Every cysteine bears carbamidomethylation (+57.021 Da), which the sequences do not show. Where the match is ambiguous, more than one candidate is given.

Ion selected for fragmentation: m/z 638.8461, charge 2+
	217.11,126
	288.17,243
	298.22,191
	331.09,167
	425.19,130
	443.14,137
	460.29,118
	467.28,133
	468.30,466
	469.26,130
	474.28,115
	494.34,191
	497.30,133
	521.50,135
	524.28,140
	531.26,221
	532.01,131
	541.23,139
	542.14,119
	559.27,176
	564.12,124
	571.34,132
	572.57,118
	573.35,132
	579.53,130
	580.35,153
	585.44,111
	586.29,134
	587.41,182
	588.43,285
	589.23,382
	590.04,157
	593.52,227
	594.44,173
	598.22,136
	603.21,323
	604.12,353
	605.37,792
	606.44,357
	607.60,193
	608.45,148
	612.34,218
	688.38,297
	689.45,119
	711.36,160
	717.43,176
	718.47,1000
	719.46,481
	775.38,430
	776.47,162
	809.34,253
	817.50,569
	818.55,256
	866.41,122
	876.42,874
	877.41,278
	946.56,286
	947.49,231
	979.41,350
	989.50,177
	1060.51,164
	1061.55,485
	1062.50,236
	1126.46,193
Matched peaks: 298.22 (y2 +FK(+4)), 468.30 (y4 +GI), 605.37 (y5 +H), 718.47 (y6 +I), 817.50 (y7 +V), 946.56 (y8 +E), 1061.55 (y9 +D), 331.09 (b3 +TND), 460.29 (b4 +E), 559.27 (b5 +V), 809.34 (b7 +IH), 866.41 (b8 +G), 979.41 (b9 +I), 1126.46 (b10 +F), 443.14 (b4-NH3), 541.23 (b5-H2O), 531.26 (y9++ or a5), 588.43 (y10++ or y5-NH3), 469.26 (y4 isotope), 606.44 (y5 isotope), 719.46 (y6 isotope), 818.55 (y7 isotope), 1062.50 (y9 isotope)
Putative peptide: TNDEVIHGIFK(+4), 0.99
Molecular formula: C57H85[2H]4N15O18 | Error: +1.2 ppm | Matched intensity: 48% | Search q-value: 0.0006 | Taxon: Homo sapiens

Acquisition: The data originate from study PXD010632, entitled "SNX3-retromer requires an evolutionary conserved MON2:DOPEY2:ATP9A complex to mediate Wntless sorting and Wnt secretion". The sample under study is from Homo sapiens. Recorded for this sample: strain: RPE-1; material: cell lysate; extract: GFP nanotrap immunoprecipitation; silac channels: GFP (light), GFP-SNX3 (medium), GFP-SNX12 (heavy). Protease for the digest: trypsin. The instrument in this experiment was LTQ Orbitrap Velos; ions were fragmented by CID. Expect fragment mass errors of up to 0.5 m/z.